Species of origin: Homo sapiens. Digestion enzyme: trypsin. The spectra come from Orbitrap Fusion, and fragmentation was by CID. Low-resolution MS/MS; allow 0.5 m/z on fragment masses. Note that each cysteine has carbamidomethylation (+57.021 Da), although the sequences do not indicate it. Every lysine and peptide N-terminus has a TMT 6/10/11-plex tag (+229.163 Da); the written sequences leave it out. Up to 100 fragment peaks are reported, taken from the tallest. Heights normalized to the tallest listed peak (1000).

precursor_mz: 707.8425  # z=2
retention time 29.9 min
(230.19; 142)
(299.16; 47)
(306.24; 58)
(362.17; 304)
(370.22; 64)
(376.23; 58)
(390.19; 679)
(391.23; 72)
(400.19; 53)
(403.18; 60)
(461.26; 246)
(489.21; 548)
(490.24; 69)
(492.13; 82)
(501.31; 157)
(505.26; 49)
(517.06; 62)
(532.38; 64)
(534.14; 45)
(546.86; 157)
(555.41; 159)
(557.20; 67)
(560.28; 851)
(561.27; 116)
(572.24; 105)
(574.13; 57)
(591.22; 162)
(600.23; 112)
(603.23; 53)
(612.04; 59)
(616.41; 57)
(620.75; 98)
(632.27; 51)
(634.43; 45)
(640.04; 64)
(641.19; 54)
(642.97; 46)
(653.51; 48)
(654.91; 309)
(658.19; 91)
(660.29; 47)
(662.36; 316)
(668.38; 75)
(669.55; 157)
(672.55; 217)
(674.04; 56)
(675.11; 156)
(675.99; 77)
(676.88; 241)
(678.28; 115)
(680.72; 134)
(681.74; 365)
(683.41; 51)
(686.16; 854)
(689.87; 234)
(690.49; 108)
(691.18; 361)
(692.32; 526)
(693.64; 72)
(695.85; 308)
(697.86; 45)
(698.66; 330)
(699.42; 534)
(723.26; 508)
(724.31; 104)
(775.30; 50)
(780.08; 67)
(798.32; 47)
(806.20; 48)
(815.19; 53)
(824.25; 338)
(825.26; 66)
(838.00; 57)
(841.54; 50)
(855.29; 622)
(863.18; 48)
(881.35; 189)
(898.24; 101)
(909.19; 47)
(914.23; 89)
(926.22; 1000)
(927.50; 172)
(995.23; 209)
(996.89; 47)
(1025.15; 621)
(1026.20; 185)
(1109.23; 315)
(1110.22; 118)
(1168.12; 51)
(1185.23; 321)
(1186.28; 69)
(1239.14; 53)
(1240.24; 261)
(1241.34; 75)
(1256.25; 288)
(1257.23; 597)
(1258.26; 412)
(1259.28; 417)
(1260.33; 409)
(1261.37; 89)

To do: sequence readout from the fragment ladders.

Precursor: m/z 707.8425; charge: 2+; neutral mass: 1413.670 Da.

Starting from water plus a proton (19.018), the y series reads from the C-terminus:
y2 306.24: +287.22 = tentatively M + R, or T + W, order unknown
y4 534.14: +227.90 = tentatively D + L/I, or E + V, or M + P, or N + N, order unknown
y5 591.22: +57.08 = G
y6 692.32: +101.10 = T
y7 855.29: +162.97 = Y
y8 926.22: +70.93 = A
y9 1025.15: +98.93 = V
Whole peptide (MH+) minus the last y ion: 389.53 = C(+57.02) with the terminal +229.16

Stepping through the b ions from the N-terminus, beginning from a proton (1.007):
b1 390.19: +389.18 = C(+57.02) with the terminal +229.16
b2 489.21: +99.02 = V
b3 560.28: +71.07 = A
b4 723.26: +162.98 = Y
b5 824.25: +100.99 = T
b6 881.35: +57.10 = G
b7 995.23: +113.88 = N
b8 1109.23: +114.00 = N
b9 1240.24: +131.01 = M
Final b -> MH+ less water: 156.43 = R

The matching sequence is CVAYTGNNMR, which has a calculated mass of 1413.670 Da.

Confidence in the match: 0.99
Labelled peaks:
926.22 → y8+
560.28 → b3+
390.19 → b1+
855.29 → y7+
1025.15 → y9+
489.21 → b2+
692.32 → y6+
723.26 → b4+
824.25 → b5+
698.66 → parent-H2O++
1109.23 → b8+
362.17 → a1+
1240.24 → b9+
461.26 → a2+
995.23 → b7+
881.35 → b6+
1026.20 → y9+ isotope
591.22 → y5+
675.11 → y6-NH3+
1110.22 → b8+ isotope
561.27 → b3+ isotope
724.31 → b4+ isotope
675.99 → y6-NH3+ isotope
1241.34 → b9+ isotope
391.23 → b1+ isotope
490.24 → b2+ isotope
825.26 → b5+ isotope
517.06 → y4-NH3+
306.24 → y2+
574.13 → y5-NH3+
806.20 → b5-H2O+
534.14 → y4+